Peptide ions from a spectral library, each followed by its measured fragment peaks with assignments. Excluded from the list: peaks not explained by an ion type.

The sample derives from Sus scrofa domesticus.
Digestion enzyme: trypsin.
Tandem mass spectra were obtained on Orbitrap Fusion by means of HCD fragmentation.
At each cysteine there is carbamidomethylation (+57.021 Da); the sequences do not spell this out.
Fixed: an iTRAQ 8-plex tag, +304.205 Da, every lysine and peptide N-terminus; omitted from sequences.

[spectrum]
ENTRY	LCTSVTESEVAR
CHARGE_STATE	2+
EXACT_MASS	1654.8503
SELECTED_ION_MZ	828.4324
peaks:
158.093 [11] y1-17
175.119 [92] y1
229.127 [14] y2-17
246.155 [13] y2
345.224 [29] y3
390.297 [27] a1
418.292 [99] b1
561.298 [42] y5
578.327 [18] b2
748.390 [13] b4-18
766.413 [15] b4
791.394 [30] y7
865.466 [17] b5
890.458 [14] y8
977.493 [28] y9
1078.540 [44] y10
1221.559 [12] y11-17
1238.569 [100] y11
Reliability: near certain, 99%

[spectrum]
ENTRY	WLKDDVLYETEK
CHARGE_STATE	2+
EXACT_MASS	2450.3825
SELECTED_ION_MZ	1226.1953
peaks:
305.208 [65] cleaved tag
451.314 [100] y1
463.291 [37] a1
491.287 [86] b1
580.354 [19] y2
604.377 [24] b2
681.405 [32] y3
683.397 [18] b6(2+)
739.942 [17] b7(2+)
810.445 [20] y4
973.508 [27] y5
1036.661 [17] b3
1151.695 [25] b4
1185.663 [15] y7
1266.722 [42] b5
1300.697 [21] y8
1365.789 [24] b6
Reliability: near certain, 99%

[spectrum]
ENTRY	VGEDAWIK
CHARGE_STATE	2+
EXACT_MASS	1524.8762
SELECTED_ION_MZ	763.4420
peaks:
159.091 [12] W immonium
404.276 [43] b1
451.314 [100] y1
564.402 [15] y2
590.346 [10] b3
705.369 [33] b4
776.404 [33] b5
821.524 [10] y4
934.486 [14] a6
962.482 [21] b6
1075.578 [15] b7
1122.624 [9] y7
Reliability: near certain, 99%